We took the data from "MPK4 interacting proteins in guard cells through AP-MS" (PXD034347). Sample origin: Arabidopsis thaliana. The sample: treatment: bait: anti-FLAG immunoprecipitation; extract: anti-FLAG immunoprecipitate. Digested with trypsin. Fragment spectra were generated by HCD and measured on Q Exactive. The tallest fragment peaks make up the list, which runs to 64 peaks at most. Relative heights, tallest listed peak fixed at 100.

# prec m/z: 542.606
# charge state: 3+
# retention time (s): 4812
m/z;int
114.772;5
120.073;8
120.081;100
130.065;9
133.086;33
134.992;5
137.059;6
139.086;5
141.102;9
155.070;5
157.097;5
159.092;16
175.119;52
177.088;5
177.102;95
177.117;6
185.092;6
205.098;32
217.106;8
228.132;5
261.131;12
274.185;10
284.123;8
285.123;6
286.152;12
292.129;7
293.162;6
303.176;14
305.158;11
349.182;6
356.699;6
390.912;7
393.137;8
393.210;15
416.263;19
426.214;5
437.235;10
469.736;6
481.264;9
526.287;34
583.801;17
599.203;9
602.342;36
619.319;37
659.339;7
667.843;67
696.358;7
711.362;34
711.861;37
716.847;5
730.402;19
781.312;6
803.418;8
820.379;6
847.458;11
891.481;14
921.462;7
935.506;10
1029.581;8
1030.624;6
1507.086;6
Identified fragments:
y1+ +R: 175.12
y2+ +Q: 303.18
y3+ +L: 416.26
y4+ +W: 602.34
y5+ +Q: 730.40
y8+ +ISV: 1029.58
y9++ +D(na): 583.80
y10++ +A: 619.32
y11++ +P: 667.84
y12++ +S: 711.36
b2+ +GF: 205.10
b3+ +S: 292.13
y2-NH3+: 286.15
y4-NH3++: 293.16
y11-NH3++: 659.34
a2+: 177.10
internal SP-CO: 157.10
internal SP: 185.09
internal VQ: 228.13
internal SPAD(na): 393.14
imm(F): 120.08
imm(W): 159.09
y12++ 13C: 711.86
Best candidate: GFSPADISVQWLQR and a sodium ion in place of a proton (+21.982 Da), position not fixed by the fragments - 0.90
Precursor neutral mass: 1624.796 Da